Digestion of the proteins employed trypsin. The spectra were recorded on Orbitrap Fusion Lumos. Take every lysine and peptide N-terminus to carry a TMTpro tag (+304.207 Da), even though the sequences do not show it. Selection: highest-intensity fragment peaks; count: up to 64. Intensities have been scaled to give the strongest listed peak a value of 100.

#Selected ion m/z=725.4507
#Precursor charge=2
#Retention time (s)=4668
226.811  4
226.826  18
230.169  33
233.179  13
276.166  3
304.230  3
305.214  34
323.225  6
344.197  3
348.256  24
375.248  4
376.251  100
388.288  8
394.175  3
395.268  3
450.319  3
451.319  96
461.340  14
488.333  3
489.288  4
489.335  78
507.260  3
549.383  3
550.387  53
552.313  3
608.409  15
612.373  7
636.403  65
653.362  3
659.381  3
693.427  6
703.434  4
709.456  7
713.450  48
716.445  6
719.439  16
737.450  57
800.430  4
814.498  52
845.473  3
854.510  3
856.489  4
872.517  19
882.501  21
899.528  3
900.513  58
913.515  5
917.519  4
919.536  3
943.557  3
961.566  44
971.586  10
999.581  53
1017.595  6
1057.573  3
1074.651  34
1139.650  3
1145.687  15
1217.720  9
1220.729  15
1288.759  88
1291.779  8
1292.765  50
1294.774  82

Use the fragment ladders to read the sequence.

Neutral precursor mass: 1448.887 Da, from m/z 725.4507 at charge 2+.

y fragments, read from the C-terminus, starting with one water and one proton (19.018):
y1 451.319: +432.301 = K(+304.21)
y2 550.387: +99.068 = V
y3 713.450: +163.063 = Y
y4 814.498: +101.048 = T
y5 961.566: +147.068 = F
y6 1074.651: +113.085 = L/I
Spacing between the final y ion and MH+: 375.24 = A with the terminal +304.21

b series (read from the N-terminus; start 1.007, a proton):
b1 376.251: +375.244 = A with the terminal +304.21
b2 489.335: +113.084 = L/I
b3 636.403: +147.068 = F
b4 737.450: +101.047 = T
b5 900.513: +163.063 = Y
b6 999.581: +99.068 = V
Spacing between the final b ion and MH+ minus water: 432.30 = K(+304.21)

matched_peptide = ALFTYVK; calculated_mass = 1448.889 Da. These steps cannot tell L from I.

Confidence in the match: very strong, 99%
Assignments:
305.214 → cleaved tag
348.256 → a1
376.251 → b1
451.319 → y1
461.340 → a2
489.335 → b2
550.387 → y2
608.409 → a3
636.403 → b3
709.456 → a4
713.450 → y3
716.445 → prec-H2O^2
719.439 → b4-H2O
737.450 → b4
814.498 → y4
872.517 → a5
882.501 → b5-H2O
900.513 → b5
943.557 → y5-H2O
961.566 → y5
971.586 → a6
999.581 → b6
1074.651 → y6